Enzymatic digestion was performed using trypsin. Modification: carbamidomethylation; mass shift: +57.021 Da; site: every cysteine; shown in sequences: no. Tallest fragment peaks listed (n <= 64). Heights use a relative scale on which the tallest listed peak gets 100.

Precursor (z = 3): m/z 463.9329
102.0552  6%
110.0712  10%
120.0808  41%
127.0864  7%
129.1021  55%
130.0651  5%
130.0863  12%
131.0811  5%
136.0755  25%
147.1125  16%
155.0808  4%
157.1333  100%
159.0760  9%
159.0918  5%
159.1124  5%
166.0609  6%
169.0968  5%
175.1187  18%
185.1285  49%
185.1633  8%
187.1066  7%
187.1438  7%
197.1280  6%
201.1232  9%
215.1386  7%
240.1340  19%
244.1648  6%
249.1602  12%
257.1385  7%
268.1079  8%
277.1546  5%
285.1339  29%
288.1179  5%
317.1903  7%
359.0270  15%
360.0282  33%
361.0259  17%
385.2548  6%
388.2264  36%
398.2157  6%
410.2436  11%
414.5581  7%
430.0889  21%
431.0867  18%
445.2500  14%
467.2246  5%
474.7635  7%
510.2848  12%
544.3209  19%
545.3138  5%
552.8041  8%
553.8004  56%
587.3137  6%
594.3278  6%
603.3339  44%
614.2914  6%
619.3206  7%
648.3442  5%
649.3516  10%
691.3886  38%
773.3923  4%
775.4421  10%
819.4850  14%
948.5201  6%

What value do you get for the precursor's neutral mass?
Taking the proton mass 1.00728 off the m/z and then multiplying by 3 gives 1388.777 Da.

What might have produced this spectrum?
AIVSAEKFVQAAR
ID confidence: almost certain

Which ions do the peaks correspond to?
102.0552 imm(E)
120.0808 imm(F)
131.0811 int(SA-CO)
157.1333 a2
159.0760 int(SA)
159.1124 int(VS-CO)
169.0968 int(VS-H2O)
175.1187 y1
185.1285 b2
187.1066 int(VS)
288.1179 int(SAE)
317.1903 y3
410.2436 y7 2+
445.2500 y4
474.7635 y8 2+
510.2848 y9 2+
544.3209 y5
553.8004 y10 2+
594.3278 y11-H2O 2+
603.3339 y11 2+
691.3886 y6
819.4850 y7
948.5201 y8